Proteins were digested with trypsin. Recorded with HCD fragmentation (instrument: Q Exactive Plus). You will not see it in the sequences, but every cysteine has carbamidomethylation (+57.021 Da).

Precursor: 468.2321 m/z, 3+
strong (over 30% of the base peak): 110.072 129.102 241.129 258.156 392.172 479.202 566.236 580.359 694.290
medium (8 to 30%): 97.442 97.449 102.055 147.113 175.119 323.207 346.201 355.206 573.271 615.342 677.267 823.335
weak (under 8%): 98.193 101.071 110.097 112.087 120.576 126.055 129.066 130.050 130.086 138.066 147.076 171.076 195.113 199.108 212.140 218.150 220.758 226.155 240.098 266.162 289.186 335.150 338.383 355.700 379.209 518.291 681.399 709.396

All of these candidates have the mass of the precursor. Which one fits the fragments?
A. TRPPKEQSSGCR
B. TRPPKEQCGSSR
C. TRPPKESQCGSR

Result: A, TRPPKEQSSGCR. Matched b and y ions: 12 for A, 9 for B and 9 for C.

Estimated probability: 0.99
Assigned peaks: 175.119 (y1), 335.150 (y2), 392.172 (y3), 479.202 (y4), 566.236 (y5), 694.290 (y6), 823.335 (y7), 573.271 (y10(2+)), 258.156 (b2), 355.206 (b3), 580.359 (b5), 709.396 (b6), 677.267 (y6-NH3), 241.129 (b2-NH3), 120.576 (b2-H2O(2+)), 346.201 (b6-H2O(2+)), 681.399 (a6), 195.113 (int PP), 226.155 (int PK), 323.207 (int PPK), 101.071 (immonium Q), 102.055 (immonium E), 112.087 (immonium R-NH3)